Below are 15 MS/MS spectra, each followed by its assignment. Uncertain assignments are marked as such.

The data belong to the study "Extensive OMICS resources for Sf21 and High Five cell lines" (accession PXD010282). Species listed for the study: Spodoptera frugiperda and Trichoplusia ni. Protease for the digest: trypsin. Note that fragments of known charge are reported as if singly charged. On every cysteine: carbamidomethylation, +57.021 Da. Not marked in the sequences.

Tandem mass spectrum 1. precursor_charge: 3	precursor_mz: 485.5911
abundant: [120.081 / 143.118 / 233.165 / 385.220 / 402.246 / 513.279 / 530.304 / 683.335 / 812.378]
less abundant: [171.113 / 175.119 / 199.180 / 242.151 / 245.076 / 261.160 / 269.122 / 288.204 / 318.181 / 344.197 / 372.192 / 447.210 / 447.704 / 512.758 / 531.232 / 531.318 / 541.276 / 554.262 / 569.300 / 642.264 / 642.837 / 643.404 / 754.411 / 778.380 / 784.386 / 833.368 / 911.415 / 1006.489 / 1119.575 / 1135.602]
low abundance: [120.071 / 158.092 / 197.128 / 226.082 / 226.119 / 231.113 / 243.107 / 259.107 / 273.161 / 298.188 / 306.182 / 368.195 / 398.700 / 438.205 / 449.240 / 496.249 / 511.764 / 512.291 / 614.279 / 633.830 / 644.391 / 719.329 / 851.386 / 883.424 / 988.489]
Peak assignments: 175.119 -> y1 +R; 288.204 -> y2 +L; 402.246 -> y3 +N; 530.304 -> y4 +Q; 911.415 -> y7 +D[+23.9581]EL; 512.758 -> y8++ +I; 569.300 -> y9++ +I; 642.837 -> y10++ +F; 171.113 -> b2 +GL; 318.181 -> b3 +F; 683.335 -> b6 +IID[+23.9581]; 812.378 -> b7 +E; 158.092 -> y1-NH3; 385.220 -> y3-NH3; 512.291 -> y4-H2O; 513.279 -> y4-NH3; 447.210 -> y7-H2O++; 447.704 -> y7-NH3++; 1006.489 -> y8-H2O; 1119.575 -> y9-H2O; 633.830 -> y10-H2O++; 143.118 -> a2; 784.386 -> a7; 233.165 -> internal LF-CO; 242.151 -> internal LQ; 243.107 -> internal QN; 261.160 -> internal LF; 120.081 -> imm(F)
Sequence: GLFIIDELQNLR with an aluminium ion in place of three protons (+23.958 Da) (unlocalised)
Reliability: highly likely
Organism: Trichoplusia ni
Observed mass: 1453.751 Da

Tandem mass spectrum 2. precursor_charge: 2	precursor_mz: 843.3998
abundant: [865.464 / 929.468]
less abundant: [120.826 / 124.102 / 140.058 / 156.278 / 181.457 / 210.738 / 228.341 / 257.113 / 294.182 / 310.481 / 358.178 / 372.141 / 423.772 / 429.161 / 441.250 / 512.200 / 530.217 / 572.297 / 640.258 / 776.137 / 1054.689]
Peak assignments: 294.182 -> y2 +FK; 441.250 -> y3 +F; 572.297 -> y4 +M; 929.468 -> y7 +PIM[+15.9949]; 257.113 -> b2 +[+27.9949]-DI; 372.141 -> b3 +D; 429.161 -> b4 +G; 530.217 -> b5 +T; 865.464 -> y7-CH4SO; 512.200 -> b5-H2O; 640.258 -> b6-H2O; 358.178 -> internal PIM[+15.9949]
Sequence: [+27.9949]-DIDGTQVPIM[+15.9949]MFFK
Reliability: more likely than not
Competing matches: [+27.9949]-DIDGTQVPIMM[+15.9949]FFK - less likely; [+27.9949]-DIDGTQVP[+15.9949]IMMFFK - less likely
The doubt is over which residue is modified.
Observed mass: 1684.785 Da

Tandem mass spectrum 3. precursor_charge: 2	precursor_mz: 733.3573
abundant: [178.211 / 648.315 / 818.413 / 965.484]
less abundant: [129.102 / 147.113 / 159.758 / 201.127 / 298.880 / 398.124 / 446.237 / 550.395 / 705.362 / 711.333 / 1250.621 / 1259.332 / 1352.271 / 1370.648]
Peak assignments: 147.113 -> y1 +K; 446.237 -> y4 +QGN; 648.315 -> y5 +W[+15.9949]; 965.484 -> y8 +FAV; 1250.621 -> y11 +DGL; 818.413 -> b8; 129.102 -> y1-H2O
Sequence: TNDGLFAVW[+15.9949]QGNK
Reliability: about even
Observed mass: 1464.700 Da

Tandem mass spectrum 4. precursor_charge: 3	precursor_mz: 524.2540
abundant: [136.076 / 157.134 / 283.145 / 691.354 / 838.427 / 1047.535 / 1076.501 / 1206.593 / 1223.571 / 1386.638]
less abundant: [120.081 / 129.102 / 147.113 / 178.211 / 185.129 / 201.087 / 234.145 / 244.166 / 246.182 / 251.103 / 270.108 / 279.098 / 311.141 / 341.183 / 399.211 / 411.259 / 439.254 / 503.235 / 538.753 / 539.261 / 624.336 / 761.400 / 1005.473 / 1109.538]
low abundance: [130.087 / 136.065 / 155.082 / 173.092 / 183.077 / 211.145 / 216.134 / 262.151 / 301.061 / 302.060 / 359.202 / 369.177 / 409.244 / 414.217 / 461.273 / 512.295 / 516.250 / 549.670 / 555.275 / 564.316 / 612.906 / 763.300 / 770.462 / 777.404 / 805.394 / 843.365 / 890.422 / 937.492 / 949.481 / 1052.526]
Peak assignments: 147.113 -> y1 +K; 234.145 -> y2 +S; 461.273 -> y4 +NI; 624.336 -> y5 +Y; 761.400 -> y6 +H; 1005.473 -> y8 +N[+0.9840]E; 503.235 -> y8++; 1076.501 -> y9 +A; 538.753 -> y9++; 1223.571 -> y10 +F; 1386.638 -> y11 +Y; 185.129 -> b2 +AL; 129.102 -> y1-H2O; 130.087 -> y1-NH3; 216.134 -> y2-H2O; 157.134 -> a2; 120.081 -> imm(F); 136.076 -> imm(Y)
Sequence: ALYFAN[+0.9840]EHYNISK
Reliability: almost certain
Molecular formula: C73H103N17O22
Mass error: -3.9 ppm
Explained intensity: 40%
Observed mass: 1569.740 Da

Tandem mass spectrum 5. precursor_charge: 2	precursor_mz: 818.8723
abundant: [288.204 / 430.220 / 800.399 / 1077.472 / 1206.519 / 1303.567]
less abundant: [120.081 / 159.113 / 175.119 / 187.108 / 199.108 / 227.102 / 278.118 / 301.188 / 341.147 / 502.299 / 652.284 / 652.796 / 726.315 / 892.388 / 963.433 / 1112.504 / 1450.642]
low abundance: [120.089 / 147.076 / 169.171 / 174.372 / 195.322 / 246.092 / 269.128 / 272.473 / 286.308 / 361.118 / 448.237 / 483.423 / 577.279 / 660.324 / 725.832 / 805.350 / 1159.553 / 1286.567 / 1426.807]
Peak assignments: 175.119 -> y1 +R; 448.237 -> y3 +W[+15.9949]A; 577.279 -> y4 +E; 805.350 -> y6 +NN; 892.388 -> y7 +S; 963.433 -> y8 +A; 1077.472 -> y9 +N; 1206.519 -> y10 +E; 1303.567 -> y11 +P; 652.284 -> y11++; 1450.642 -> y12 +F; 725.832 -> y12++; 187.108 -> b2 +SV; 430.220 -> y3-H2O; 159.113 -> a2; 199.108 -> internal PE-CO; 227.102 -> internal PE; 341.147 -> internal PEN; 120.081 -> imm(F)
Sequence: SVFPENASNNEW[+15.9949]AR
Reliability: more likely than not
Observed mass: 1635.730 Da

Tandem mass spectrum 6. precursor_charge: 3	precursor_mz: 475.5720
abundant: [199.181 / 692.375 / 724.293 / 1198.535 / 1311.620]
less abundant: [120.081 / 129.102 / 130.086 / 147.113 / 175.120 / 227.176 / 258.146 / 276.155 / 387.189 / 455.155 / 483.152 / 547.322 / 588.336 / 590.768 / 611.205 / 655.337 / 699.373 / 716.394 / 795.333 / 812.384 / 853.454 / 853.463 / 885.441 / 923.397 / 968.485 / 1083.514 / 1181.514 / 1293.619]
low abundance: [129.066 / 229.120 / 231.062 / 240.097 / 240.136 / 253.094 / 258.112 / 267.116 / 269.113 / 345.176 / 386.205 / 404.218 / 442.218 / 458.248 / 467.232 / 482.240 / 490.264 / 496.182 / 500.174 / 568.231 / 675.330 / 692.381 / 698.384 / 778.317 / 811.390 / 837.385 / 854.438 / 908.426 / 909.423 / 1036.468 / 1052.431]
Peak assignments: 147.113 -> y1 +K; 276.155 -> y2 +E; 404.218 -> y3 +Q; 588.336 -> y5 +LA; 716.394 -> y6 +Q; 853.454 -> y7 +H; 968.485 -> y8 +N[+0.9840]; 1083.514 -> y9 +D; 1198.535 -> y10 +D; 1311.620 -> y11 +L; 227.176 -> b2 +LL; 837.385 -> b7; 129.102 -> y1-H2O; 130.086 -> y1-NH3; 258.146 -> y2-H2O; 386.205 -> y3-H2O; 387.189 -> y3-NH3; 229.120 -> y4-H2O++; 698.384 -> y6-H2O; 699.373 -> y6-NH3; 1181.514 -> y10-NH3; 590.768 -> y10-H2O++; 1293.619 -> y11-H2O; 199.181 -> a2; 231.062 -> internal DD; 253.094 -> internal N[+0.9840]H; 483.152 -> internal DDN[+0.9840]H; 496.182 -> internal DN[+0.9840]HQ
Sequence: LLDDN[+0.9840]HQLAQEK
Reliability: almost certain
Molecular formula: C60H97N17O23
Mass error: -0.1 ppm
Explained intensity: 63%
Organism: Trichoplusia ni
Observed mass: 1423.694 Da

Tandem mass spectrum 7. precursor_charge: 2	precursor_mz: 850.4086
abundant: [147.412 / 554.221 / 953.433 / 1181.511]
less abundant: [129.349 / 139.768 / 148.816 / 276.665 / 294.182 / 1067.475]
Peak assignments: 294.182 -> y2 +FK; 953.433 -> b7; 1067.475 -> b8 +N; 1181.511 -> b9 +N
Sequence: LFREEYN[+0.9840]NNPQFK
Reliability: more likely than not
Competing matches: LFREEYNN[+0.9840]NPQFK - less likely
The doubt is over which residue is modified.
Organism: Trichoplusia ni
Observed mass: 1698.803 Da

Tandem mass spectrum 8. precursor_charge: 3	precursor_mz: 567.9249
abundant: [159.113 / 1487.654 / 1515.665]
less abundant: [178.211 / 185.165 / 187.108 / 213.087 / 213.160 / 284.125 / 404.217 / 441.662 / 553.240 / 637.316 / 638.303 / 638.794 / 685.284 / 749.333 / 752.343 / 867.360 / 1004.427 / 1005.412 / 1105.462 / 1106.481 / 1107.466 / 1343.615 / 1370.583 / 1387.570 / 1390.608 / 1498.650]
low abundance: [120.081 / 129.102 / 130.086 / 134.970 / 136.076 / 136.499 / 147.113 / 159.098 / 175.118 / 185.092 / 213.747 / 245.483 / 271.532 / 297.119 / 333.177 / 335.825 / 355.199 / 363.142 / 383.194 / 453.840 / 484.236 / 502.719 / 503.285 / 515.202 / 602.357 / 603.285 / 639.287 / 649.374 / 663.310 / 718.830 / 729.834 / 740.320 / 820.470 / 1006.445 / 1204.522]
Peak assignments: 147.113 -> y1 +K; 333.177 -> y3 +GE; 404.217 -> y4 +A; 503.285 -> y5 +V; 602.357 -> y6 +V; 820.470 -> y8 +FA; 1343.615 -> y13; 729.834 -> y14++ +D; 1515.665 -> y15 +G; 187.108 -> b2 +SV; 129.102 -> y1-H2O; 130.086 -> y1-NH3; 663.310 -> y13-H2O++; 1498.650 -> y15-NH3; 749.333 -> y15-H2O++; 159.113 -> a2; 120.081 -> imm(F)
Sequence: SVGDGEAVEFAVVAGEK + a calcium ion in place of two protons (+37.947 Da) (site open)
Reliability: highly likely
Observed mass: 1700.753 Da

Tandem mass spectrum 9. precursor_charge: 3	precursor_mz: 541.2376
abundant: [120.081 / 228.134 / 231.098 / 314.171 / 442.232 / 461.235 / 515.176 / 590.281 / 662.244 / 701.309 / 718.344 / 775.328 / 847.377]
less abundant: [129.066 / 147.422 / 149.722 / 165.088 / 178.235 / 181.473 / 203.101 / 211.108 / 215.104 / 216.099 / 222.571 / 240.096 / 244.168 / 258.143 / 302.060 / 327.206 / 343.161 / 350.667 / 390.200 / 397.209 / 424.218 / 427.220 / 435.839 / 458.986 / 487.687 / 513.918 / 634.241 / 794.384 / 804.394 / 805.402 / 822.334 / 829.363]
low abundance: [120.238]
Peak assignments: 390.200 -> y3 +NEK; 461.235 -> y4 +A; 590.281 -> y5 +E; 718.344 -> y6 +Q; 847.377 -> y7 +E; 222.571 -> b3++ +[+27.9949]-HMM[+15.9949]; 515.176 -> b4 +A; 662.244 -> b5 +F; 775.328 -> b6 +I; 258.143 -> y2-H2O; 701.309 -> y6-NH3; 350.667 -> y6-H2O++; 829.363 -> y7-H2O; 120.081 -> imm(F)
Sequence: [+27.9949]-HMM[+15.9949]AFIEQEANEK
Reliability: about even
Competing matches: [+27.9949]-HM[+15.9949]MAFIEQEANEK - about even
The doubt is over which residue is modified.
Observed mass: 1620.691 Da

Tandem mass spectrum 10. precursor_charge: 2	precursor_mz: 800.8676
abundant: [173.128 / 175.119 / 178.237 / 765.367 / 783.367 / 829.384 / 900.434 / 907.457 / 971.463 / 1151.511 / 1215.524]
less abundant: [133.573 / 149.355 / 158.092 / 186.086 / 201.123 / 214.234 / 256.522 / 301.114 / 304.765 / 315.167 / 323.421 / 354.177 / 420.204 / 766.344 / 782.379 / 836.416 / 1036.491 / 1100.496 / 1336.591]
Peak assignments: 175.119 -> y1 +R; 829.384 -> y7; 900.434 -> y8 +A; 971.463 -> y9 +A; 1100.496 -> y10 +E; 1215.524 -> y11 +D; 201.123 -> b2 +SI; 315.167 -> b3 +N; 158.092 -> y1-NH3; 173.128 -> a2; 186.086 -> internal NA; 301.114 -> internal NAD
Sequence: SINADEAATM[+31.9898]GAVYR
Reliability: highly likely
Molecular formula: C65H105N19O26S
Mass error: +0.5 ppm
Explained intensity: 44%
Observed mass: 1599.721 Da

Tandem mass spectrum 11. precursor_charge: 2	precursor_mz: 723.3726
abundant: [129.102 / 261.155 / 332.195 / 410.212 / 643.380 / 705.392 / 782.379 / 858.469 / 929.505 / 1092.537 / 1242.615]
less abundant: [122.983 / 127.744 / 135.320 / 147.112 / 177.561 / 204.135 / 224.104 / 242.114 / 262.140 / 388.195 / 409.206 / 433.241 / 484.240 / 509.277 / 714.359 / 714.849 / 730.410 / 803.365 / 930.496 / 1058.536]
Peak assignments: 147.112 -> y1 +K; 204.135 -> y2 +G; 261.155 -> y3 +G; 332.195 -> y4 +A; 433.241 -> y5 +T; 643.380 -> y7 +PL; 730.410 -> y8 +S; 858.469 -> y10 +GA; 929.505 -> y11 +A; 1058.536 -> y12 +E; 388.195 -> b3 +KGW[+15.9949]; 803.365 -> b8; 1242.615 -> b13; 129.102 -> y1-H2O; 714.359 -> parent-H2O++; 714.849 -> parent-NH3++
Sequence: KGW[+15.9949]EAGASPLTAGGK
Reliability: more likely than not
Observed mass: 1444.731 Da

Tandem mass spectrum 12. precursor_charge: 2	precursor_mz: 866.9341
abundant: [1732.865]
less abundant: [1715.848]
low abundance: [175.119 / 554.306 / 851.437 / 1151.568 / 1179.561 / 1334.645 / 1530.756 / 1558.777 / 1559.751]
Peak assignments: 175.119 -> y1 +R; 554.306 -> y4 +LHE; 851.437 -> y7 +PAE; 1179.561 -> b11; 1151.568 -> a11; 1732.865 -> parent
Sequence: GLVENFSIPAELHER with a sodium ion in place of a proton (+21.982 Da) (unlocalised)
Reliability: about even
Observed mass: 1731.854 Da

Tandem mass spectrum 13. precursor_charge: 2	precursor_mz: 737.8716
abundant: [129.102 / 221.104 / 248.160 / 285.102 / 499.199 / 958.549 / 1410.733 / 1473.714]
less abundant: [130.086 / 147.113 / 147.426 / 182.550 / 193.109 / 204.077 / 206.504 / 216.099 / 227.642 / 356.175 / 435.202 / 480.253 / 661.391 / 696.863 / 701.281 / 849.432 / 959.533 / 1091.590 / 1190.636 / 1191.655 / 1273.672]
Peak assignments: 147.113 -> y1 +K; 248.160 -> y2 +T; 661.391 -> y6; 1091.590 -> y9 +DW[+15.9949]I; 1190.636 -> y10 +V; 285.102 -> b2 +HM[+15.9949]; 499.199 -> b4 +VD; 701.281 -> b5 +W[+15.9949]; 129.102 -> y1-H2O; 130.086 -> y1-NH3; 958.549 -> y8-H2O; 959.533 -> y8-NH3; 221.104 -> b2-CH4SO; 435.202 -> b4-CH4SO; 849.432 -> b7-CH4SO; 356.175 -> a3; 216.099 -> internal TN
Sequence: HM[+15.9949]VDW[+15.9949]IVTNVTK
Reliability: highly likely
Molecular formula: C65H103N17O20S
Mass error: +0.0 ppm
Explained intensity: 57%
Organism: Trichoplusia ni
Observed mass: 1473.729 Da

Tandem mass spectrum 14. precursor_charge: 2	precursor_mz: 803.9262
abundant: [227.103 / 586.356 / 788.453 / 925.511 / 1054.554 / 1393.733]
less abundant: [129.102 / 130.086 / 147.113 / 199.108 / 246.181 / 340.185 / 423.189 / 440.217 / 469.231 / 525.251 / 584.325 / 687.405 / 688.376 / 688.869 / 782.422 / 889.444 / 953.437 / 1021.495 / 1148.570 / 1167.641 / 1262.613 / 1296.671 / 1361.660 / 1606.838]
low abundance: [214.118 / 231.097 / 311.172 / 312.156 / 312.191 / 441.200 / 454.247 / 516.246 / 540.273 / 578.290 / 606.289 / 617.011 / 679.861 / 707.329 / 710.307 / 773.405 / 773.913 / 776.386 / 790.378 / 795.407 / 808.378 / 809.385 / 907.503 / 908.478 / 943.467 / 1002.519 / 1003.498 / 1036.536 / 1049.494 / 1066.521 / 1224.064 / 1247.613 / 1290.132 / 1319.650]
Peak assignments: 147.113 -> y1 +K; 246.181 -> y2 +V; 586.356 -> y6; 687.405 -> y7 +T; 788.453 -> y8 +T; 925.511 -> y9 +H; 1054.554 -> y10 +E; 1167.641 -> y11 +I; 584.325 -> y11++; 1296.671 -> y12 +E; 1393.733 -> y13 +P; 214.118 -> b2 +[+43.0058]-GL; 311.172 -> b3 +P; 440.217 -> b4 +E; 1021.495 -> b9; 1262.613 -> b12 +PSG; 1361.660 -> b13 +V; 129.102 -> y1-H2O; 130.086 -> y1-NH3; 907.503 -> y9-H2O; 908.478 -> y9-NH3; 454.247 -> y9-H2O++; 1036.536 -> y10-H2O; 1003.498 -> b9-H2O; 795.407 -> parent-NH3++; 1606.838 -> parent; 199.108 -> internal TP; 227.103 -> internal PE; 340.185 -> internal LPE; 469.231 -> internal PEIE; 606.289 -> internal PEIEH
Sequence: [+43.0058]-GLPEIEHTTPSGVVK
Reliability: highly likely
Molecular formula: C70H115N19O24
Mass error: +1.0 ppm
Explained intensity: 76%
Organism: Trichoplusia ni
Observed mass: 1605.838 Da

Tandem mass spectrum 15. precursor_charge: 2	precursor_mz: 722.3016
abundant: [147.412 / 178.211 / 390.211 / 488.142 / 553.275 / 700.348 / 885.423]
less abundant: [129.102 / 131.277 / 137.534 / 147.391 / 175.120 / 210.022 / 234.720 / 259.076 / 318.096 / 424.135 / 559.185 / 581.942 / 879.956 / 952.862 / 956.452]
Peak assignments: 175.120 -> y1 +R; 390.211 -> y3 +TN; 553.275 -> y4 +Y; 700.348 -> y5 +F; 885.423 -> y7 +GQ; 956.452 -> y8 +A; 259.076 -> b2 +[-18.0106]-EM[+15.9949]; 488.142 -> b4 +ND; 559.185 -> b5 +A
Sequence: [-18.0106]-EM[+15.9949]NDAGQFYTNR
Reliability: more likely than not
Observed mass: 1442.589 Da